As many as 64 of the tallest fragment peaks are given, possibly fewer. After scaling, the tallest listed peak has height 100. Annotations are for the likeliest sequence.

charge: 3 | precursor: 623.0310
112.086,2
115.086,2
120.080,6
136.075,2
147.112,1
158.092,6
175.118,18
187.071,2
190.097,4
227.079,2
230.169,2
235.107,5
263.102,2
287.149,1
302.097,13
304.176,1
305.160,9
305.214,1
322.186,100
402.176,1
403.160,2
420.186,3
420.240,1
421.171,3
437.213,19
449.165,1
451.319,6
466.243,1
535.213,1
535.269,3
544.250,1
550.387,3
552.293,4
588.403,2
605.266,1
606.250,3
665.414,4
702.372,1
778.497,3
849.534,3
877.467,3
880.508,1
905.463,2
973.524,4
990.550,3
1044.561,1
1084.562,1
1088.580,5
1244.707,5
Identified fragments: intact tag = 305.214, y(1) = 451.319, y(2) = 550.387, y(3) = 665.414, b(4)-H2O = 702.372, y(4) = 778.497, y(5) = 849.534, a(6) = 877.467, b(6) = 905.463
Putative IDs:
1. DDK[TMTpro]GNAIALDVK[TMTpro] (prob. 50%)
2. [TMTpro]-LEYEHLLDVK[TMTpro] (prob. 40%)
Measured neutral mass: 1866.071 Da

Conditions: Cleavage enzyme: trypsin. For these measurements the instrument was Orbitrap Exploris 480. These are deconvoluted peaks, so an ion of higher charge, the precursor included, can appear at its 1+ m/z.